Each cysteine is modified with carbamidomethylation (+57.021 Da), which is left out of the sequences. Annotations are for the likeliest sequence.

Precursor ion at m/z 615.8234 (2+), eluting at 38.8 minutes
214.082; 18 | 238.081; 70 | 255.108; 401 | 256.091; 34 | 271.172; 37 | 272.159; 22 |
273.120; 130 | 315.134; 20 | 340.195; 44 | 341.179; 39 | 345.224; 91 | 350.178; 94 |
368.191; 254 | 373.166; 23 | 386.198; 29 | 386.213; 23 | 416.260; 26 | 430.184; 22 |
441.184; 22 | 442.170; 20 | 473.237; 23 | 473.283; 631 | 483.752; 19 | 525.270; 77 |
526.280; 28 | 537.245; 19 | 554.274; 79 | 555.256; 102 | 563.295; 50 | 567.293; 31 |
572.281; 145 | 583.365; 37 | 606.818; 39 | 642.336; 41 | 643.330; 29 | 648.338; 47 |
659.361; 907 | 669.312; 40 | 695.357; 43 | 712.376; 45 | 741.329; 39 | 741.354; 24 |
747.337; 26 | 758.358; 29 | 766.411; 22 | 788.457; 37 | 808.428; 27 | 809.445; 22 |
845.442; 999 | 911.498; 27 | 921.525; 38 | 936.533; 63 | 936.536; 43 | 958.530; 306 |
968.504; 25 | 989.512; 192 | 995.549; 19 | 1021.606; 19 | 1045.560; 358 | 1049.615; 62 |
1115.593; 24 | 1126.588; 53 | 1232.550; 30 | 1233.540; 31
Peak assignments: b3-H2O = 255.108, b3-NH3 = 256.091, int(ASI) = 272.159, b3 = 273.120, y3 = 345.224, b4-H2O = 368.191, int(WW) = 373.166, b4 = 386.198, y4 = 416.260, int(WWG) = 430.184, y5 = 473.283, b5-H2O = 554.274, b5-NH3 = 555.256, b5 = 572.281, precursor-H2O^2 = 606.818, y6-NH3 = 642.336, y6 = 659.361, b6-NH3 = 741.329, b6 = 758.358, y7 = 845.442, y8 = 958.530, y9 = 1045.560
Potential peptides:
* NASIWWGAVAR 0.99
Mods: none; Calculated monoisotopic mass: 1229.6305 Da; Mass error: +1.4 ppm; Bond coverage: 7 of 10; Neutral mass: 1229.632 Da

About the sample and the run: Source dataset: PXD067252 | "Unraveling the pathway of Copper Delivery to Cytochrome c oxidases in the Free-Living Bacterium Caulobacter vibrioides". The biological source of the sample is Caulobacter vibrioides NA1000. Sample details: strain: NA1000; material: whole cells. Protease used: trypsin. The mass spectrometer was timsTOF Pro.